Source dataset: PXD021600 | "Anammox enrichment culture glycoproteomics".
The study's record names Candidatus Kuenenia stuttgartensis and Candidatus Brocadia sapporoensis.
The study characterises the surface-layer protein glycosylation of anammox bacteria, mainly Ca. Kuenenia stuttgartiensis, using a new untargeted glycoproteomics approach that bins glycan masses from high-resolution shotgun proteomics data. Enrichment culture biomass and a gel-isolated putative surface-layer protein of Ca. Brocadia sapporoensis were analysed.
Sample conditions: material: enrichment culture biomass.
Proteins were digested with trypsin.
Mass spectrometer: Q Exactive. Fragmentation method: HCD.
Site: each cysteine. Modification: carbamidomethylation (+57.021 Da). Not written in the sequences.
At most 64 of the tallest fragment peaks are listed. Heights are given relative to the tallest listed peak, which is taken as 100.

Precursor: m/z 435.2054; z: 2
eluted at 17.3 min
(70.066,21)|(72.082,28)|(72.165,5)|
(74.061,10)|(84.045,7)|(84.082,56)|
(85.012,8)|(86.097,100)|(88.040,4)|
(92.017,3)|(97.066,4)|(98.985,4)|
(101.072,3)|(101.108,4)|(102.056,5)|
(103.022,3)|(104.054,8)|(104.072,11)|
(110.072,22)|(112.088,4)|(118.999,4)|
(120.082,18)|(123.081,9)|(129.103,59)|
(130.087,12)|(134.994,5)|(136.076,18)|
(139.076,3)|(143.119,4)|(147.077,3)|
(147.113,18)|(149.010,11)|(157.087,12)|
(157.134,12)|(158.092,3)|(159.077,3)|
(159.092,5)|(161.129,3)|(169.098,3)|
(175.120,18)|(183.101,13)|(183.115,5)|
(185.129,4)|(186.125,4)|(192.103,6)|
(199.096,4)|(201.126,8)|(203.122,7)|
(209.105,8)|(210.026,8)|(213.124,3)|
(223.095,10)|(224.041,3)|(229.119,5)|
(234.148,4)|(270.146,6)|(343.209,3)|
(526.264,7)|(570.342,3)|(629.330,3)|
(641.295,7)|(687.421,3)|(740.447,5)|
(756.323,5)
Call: LDDTYSR, probable, 95%
Elemental formula: C36H56N10O15 | Calculated monoisotopic mass: 868.3927 Da | Bond coverage: 4 of 6 | Neutral mass: 868.396 Da
Fragment ions: y(1) = 175.120; y(4) = 526.264; y(5) = 641.295; y(6) = 756.323; b(2) = 229.119; y(1)-NH3 = 158.092; a(2) = 201.126; T immonium = 74.061; L/I immonium = 86.097; D immonium = 88.040; R-NH3 immonium = 112.088; Y immonium = 136.076